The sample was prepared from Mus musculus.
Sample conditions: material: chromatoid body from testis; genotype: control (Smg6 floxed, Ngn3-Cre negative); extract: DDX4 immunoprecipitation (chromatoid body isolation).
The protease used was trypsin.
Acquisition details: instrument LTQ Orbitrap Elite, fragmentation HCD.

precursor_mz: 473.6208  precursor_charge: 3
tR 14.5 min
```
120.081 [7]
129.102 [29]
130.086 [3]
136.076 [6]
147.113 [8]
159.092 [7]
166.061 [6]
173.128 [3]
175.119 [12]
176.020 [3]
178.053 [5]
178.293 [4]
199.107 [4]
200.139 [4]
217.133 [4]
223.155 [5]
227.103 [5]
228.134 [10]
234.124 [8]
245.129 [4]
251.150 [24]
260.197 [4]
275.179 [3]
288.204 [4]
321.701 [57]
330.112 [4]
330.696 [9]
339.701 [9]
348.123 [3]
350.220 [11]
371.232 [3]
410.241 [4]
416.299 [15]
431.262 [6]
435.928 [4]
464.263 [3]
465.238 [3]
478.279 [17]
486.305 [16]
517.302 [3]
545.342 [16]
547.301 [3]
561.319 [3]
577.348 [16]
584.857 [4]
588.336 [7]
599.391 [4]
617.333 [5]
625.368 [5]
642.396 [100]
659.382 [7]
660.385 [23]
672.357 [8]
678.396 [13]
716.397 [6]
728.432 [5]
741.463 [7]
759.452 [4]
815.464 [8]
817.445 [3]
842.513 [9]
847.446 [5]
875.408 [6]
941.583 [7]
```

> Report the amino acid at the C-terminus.
Arginine [R].

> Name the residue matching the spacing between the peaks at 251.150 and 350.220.
The spacing of 99.070 matches valine (V), whose residue mass is 99.068.

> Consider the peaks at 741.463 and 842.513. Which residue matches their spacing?
It works out to 101.050, which fits threonine (T) (residue mass 101.048).

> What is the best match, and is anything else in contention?
1. LHVQVTVPEKIR (confidence 0.99)

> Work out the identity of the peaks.
175.119 -> y1, 199.107 -> int(PE-CO), 200.139 -> y3-NH3++, 223.155 -> a2, 227.103 -> int(PE), 228.134 -> int(VQ), 251.150 -> b2, 288.204 -> y2, 321.701 -> y5++, 330.696 -> b6-H2O++, 339.701 -> b6++, 350.220 -> b3, 371.232 -> y6++, 416.299 -> y3, 435.928 -> y11+++, 464.263 -> int(HVQV), 478.279 -> b4, 545.342 -> y4, 577.348 -> b5, 584.857 -> y10++, 625.368 -> y5-NH3, 642.396 -> y5, 660.385 -> b6-H2O, 678.396 -> b6, 741.463 -> y6, 759.452 -> b7-H2O, 842.513 -> y7, 941.583 -> y8
Another precursor seems to contribute: VKPFMTGAAEQIK (3+, m/z 473.93): 147.113 -> y1, 260.197 -> y2, 517.302 -> y4, 588.336 -> y5, 716.397 -> y7, 817.445 -> y8